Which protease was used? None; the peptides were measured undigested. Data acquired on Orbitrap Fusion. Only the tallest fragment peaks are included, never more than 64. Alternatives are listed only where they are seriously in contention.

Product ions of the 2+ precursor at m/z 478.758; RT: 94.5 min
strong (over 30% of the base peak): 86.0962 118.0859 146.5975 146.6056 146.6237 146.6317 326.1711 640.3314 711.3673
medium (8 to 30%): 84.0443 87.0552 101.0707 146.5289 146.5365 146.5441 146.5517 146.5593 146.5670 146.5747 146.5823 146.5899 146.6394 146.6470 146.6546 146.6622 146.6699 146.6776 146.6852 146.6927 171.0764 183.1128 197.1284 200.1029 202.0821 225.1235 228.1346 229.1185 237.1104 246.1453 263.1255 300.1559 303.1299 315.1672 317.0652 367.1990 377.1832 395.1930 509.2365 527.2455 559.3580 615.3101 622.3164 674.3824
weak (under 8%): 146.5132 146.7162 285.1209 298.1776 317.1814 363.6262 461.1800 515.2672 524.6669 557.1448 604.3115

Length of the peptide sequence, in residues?
9 residues long.

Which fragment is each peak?
a1 (84.04); Imm-L/I (86.10); Imm-N (87.06); Imm-Q (101.07); y1 (118.09); a2 (197.13); b2 (225.12); y2-H2O (228.13); y2-NH3 (229.12); y2 (246.15); int. TSN-H2O (285.12); a3 (298.18); y3-NH3 (300.16); int. TSN (303.13); int. SNL (315.17); y3 (317.18); b3 (326.17); b4-H2O (395.19); b5-H2O (509.24); b5 (527.25); b6-H2O (622.32); b6 (640.33); b7 (711.37)

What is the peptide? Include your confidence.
{"(-17.03)-QLTSNLAQV": "confident, 99%"}

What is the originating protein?
Zinc finger and BTB domain-containing protein 2 (ZBTB2, Q8N680), residues 179 to 187.

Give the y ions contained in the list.
y1, y2 and y3.